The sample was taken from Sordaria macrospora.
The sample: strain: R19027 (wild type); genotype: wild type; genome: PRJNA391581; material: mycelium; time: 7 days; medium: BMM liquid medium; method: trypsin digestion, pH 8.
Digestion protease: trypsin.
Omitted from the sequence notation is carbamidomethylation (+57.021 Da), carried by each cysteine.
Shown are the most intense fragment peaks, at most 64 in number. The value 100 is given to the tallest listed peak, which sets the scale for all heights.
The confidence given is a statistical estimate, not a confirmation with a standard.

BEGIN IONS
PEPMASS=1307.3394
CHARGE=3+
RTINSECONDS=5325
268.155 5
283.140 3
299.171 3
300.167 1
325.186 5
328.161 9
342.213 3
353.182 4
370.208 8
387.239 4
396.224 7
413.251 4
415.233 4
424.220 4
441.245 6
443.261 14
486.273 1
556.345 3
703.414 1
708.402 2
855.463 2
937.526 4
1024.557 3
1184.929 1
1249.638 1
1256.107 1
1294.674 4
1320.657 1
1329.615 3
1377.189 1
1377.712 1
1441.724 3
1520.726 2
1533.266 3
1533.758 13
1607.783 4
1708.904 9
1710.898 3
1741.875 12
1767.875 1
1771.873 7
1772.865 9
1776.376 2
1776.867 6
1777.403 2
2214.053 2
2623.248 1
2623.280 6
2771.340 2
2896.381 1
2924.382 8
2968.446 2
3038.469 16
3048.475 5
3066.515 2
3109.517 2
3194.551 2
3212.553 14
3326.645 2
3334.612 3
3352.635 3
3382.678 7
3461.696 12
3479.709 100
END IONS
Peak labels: 443.26 y(4)+, 556.35 y(5)+, 703.41 y(6)+, 937.53 y(8)+, 1024.56 y(9)+, 1771.87 y(16)+, 2214.05 y(20)+, 2968.45 y(28)+, 1533.27 y(29)++, 3382.68 y(32)+, 370.21 b(4)+, 441.25 b(5)+, 708.40 b(8)+, 855.46 b(9)+, 3048.48 y(29)-NH3+, 353.18 b(4)-NH3+, 424.22 b(5)-NH3+, 342.21 a(4)+, 413.25 a(5)+, 299.17 int NAL, 415.23 int PGLF, 1772.87 y(16)+ iso1
Top hit: ANALAPGLFPSELAAGLIGNRDPGTESFESPHFIPAQK
Estimated probability: 90%
Monoisotopic mass: 3918.9905 Da
Error: +1.5 ppm
Explained intensity: 26%
Bond coverage: 13 of 37
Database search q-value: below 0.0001
Source protein: Uncharacterized protein (SMACR_09397, A0A8S8ZFY6)
Species: Sordaria macrospora
Measured neutral mass: 3918.996 Da